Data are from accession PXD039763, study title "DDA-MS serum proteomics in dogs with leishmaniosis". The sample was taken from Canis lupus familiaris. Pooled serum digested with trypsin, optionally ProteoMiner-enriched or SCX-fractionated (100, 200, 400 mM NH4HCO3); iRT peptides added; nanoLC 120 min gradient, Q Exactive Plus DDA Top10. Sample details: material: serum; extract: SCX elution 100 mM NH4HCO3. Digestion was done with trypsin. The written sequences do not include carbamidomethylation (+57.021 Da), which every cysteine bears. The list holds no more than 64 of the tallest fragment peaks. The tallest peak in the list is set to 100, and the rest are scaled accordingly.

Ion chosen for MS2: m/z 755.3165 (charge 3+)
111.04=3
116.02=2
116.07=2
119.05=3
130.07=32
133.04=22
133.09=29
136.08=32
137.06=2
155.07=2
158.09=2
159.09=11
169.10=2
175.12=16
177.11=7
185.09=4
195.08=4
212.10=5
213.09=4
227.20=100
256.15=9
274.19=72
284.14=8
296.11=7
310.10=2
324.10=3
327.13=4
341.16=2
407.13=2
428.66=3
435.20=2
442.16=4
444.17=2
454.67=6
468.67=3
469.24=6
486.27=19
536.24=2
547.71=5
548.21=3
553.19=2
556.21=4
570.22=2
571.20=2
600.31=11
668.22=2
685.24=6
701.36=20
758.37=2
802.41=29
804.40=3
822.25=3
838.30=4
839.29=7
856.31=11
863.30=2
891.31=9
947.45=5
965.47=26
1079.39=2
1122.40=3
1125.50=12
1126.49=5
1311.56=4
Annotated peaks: 175.12 is y1 +R; 274.19 is y2 +V; 486.27 is y4 +PD; 600.31 is y5 +N; 701.36 is y6 +T; 802.41 is y7 +T; 965.47 is y8 +Y; 1125.50 is y9 +C; 212.10 is b2 +NP; 327.13 is b3 +D; 685.24 is b6 +NDE; 856.31 is b8 +NG; 158.09 is y1-NH3; 469.24 is y4-NH3; 195.08 is b2-NH3; 310.10 is b3-NH3; 668.22 is b6-NH3; 838.30 is b8-H2O; 839.29 is b8-NH3; 1122.40 is b10-NH3; 185.09 is PD-CO internal; 213.09 is PD internal; 256.15 is PW-CO internal; 284.14 is PW internal; 296.11 is CY-CO internal; 324.10 is CY internal; 341.16 is GPW internal; 442.16 is PDND internal; 444.17 is PWC internal; 571.20 is PDNDE internal; 133.04 is Imm-C(cam); 136.08 is Imm-Y; 159.09 is Imm-W
Best candidate: NPDNDENGPWCYTTNPDVR (99%)
Error: +1.8 ppm | Explained intensity: 60% | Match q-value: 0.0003 | Neutral mass: 2262.928 Da | Stretches of unproven order: N1-P2, N4-E6, N7-G8, P9-W10, P16-D17